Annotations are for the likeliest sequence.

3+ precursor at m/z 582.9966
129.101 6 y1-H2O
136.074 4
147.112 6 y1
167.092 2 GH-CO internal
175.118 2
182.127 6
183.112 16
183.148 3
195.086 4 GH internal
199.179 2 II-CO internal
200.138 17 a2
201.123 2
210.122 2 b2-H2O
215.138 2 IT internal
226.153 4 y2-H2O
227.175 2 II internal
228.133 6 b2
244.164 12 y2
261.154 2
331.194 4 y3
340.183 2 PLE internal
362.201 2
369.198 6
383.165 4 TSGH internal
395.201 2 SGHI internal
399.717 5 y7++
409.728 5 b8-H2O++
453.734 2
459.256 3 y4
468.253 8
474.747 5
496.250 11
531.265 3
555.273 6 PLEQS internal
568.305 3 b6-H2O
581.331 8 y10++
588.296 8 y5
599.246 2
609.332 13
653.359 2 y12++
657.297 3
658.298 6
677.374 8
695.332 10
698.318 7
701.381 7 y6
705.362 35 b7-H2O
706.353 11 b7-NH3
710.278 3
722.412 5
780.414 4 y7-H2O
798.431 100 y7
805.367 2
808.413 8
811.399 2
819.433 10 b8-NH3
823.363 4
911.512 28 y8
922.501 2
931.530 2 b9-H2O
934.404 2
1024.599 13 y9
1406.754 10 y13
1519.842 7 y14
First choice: QVITSGHIIPLEQSPK (prob. 0.99)
Mods: none | Chemical formula: C78H131N21O24 | Calculated monoisotopic mass: 1745.9676 Da | Precursor mass error: +0.2 ppm | Explained intensity: 70% | Source protein: RRM domain-containing protein (GSPATT00023532001, A0E4Y9) | Residues whose order the peaks leave open: Q1-V2, S5-G6

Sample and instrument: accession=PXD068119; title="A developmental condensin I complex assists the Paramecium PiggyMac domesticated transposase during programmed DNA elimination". Sampled organism(s): Paramecium tetraurelia. Protease used: trypsin. Spectra were acquired on timsTOF Pro 2.